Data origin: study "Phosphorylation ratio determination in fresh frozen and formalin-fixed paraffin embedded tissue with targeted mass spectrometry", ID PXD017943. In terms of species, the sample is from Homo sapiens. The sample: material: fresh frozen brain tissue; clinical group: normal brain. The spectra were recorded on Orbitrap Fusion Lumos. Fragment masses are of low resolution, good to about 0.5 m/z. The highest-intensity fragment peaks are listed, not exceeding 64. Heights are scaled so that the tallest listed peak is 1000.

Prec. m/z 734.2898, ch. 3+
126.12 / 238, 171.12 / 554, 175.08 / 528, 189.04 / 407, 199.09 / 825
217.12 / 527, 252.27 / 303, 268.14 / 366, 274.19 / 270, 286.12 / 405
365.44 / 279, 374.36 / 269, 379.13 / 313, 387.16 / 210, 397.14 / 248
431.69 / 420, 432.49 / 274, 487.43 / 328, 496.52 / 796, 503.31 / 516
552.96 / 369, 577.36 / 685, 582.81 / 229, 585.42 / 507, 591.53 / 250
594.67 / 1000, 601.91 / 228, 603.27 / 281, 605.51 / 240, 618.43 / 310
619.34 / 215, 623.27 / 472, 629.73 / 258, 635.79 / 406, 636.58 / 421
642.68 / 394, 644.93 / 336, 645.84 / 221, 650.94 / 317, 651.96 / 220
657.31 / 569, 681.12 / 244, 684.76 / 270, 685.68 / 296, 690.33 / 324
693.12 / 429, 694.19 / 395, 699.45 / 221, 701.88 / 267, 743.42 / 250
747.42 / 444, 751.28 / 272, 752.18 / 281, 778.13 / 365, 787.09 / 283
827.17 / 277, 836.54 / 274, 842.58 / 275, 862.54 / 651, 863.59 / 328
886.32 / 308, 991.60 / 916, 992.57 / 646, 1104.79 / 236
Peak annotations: 991.60: y_8+ | 496.52: y_8++ | 862.54: y_7+ | 992.57: y_8+ M+1 | 175.08: y_1+ | 217.12: b_2+ | 503.31: y_4+ | 747.42: y_6+ | 189.04: a_2+ | 552.96: y_9++ | 863.59: y_7+ M+1 | 618.43: y_5+ | 603.27: b_6-H3PO4+ or y_10++ | 751.28: y_12++ | 274.19: y_2+ | 374.36: y_6++ | 743.42: b_13-H3PO4++ | 1104.79: y_9+
Best candidate: ESSES[+79.9663]TNT[+79.9663]TIEDEDTKVR
P(correct): 25%
Competing matches: ESS[+79.9663]ESTNT[+79.9663]TIEDEDTKVR 20%; ESSES[+79.9663]TNTT[+79.9663]IEDEDTKVR 15%; ES[+79.9663]SESTNT[+79.9663]TIEDEDTKVR 10%
Precursor neutral mass: 2199.848 Da